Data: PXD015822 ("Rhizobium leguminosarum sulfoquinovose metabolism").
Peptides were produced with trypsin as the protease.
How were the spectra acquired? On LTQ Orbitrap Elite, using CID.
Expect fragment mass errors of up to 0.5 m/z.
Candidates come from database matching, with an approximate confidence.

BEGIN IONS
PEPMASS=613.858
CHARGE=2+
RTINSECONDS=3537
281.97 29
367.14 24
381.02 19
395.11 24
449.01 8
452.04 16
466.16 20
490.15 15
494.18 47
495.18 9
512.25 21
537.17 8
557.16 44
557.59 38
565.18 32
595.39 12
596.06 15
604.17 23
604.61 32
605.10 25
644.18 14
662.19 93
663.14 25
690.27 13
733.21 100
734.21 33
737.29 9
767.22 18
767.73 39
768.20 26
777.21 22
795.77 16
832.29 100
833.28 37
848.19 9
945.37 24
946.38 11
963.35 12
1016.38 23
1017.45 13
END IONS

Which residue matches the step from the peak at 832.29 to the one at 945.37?
The gap is 113.08, which matches leucine or isoleucine (L/I), residue mass 113.08.

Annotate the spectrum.
490.15 -> y4; 662.19 -> y6; 733.21 -> y7; 832.29 -> y8; 945.37 -> y9; 1016.38 -> y10; 557.16 -> y11 2+; 281.97 -> b3; 395.11 -> b4; 494.18 -> b5; 565.18 -> b6; 737.29 -> b8; 644.18 -> y6-H2O; 466.16 -> a5; 367.14 -> a4 or y7 2+; 604.61 -> p-H2O 2+; 495.18 -> b5 M+1; 663.14 -> y6 M+1; 734.21 -> y7 M+1; 833.28 -> y8 M+1; 946.38 -> y9 M+1; 1017.45 -> y10 M+1

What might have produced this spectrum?
LPAIVAGDTTLR
Confidence: 99%
Next best: none

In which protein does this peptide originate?
AsmA domain-containing protein (A4A59_05900, A0A154I927, Rhizobium leguminosarum), residues 363 to 374 (other genes whose proteins hold it: 21).